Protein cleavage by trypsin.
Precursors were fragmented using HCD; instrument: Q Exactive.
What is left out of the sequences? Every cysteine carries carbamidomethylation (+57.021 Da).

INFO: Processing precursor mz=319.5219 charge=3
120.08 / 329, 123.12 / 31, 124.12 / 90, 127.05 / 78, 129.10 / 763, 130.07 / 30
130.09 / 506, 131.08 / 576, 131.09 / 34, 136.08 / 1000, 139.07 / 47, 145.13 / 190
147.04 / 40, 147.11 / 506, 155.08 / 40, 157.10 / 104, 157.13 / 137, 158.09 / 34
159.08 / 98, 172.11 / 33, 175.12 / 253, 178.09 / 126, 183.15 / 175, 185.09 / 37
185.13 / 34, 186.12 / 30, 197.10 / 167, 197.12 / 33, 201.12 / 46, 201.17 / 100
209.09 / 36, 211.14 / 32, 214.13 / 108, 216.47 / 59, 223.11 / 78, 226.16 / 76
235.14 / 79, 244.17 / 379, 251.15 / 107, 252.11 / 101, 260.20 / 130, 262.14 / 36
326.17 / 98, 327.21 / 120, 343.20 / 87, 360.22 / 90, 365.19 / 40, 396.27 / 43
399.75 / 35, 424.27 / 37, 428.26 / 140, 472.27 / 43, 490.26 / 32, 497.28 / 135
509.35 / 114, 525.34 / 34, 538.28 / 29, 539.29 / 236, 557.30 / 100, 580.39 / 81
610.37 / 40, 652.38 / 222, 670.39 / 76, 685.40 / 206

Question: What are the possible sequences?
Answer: SALGRPLDK
Probability: 0.99

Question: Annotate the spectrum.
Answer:
m/z 147.11: y_1
m/z 262.14: y_2
m/z 472.27: y_4
m/z 685.40: y_6
m/z 343.20: y_6²⁺
m/z 399.75: y_7²⁺
m/z 159.08: b_2
m/z 129.10: y_1-H2O
m/z 130.09: y_1-NH3
m/z 610.37: y_5-H2O
m/z 131.08: a_2
m/z 244.17: a_3
m/z 326.17: int PLD
m/z 327.21: int LGR
m/z 424.27: int LGRP
m/z 131.09: y_1-NH3 M+1

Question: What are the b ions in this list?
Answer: b2.

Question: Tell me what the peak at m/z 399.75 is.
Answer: m/z 399.75 is due to y_7²⁺, that is, the last 7 residues (LGRPLDK), charge 2+.

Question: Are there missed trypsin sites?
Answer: Zero missed sites.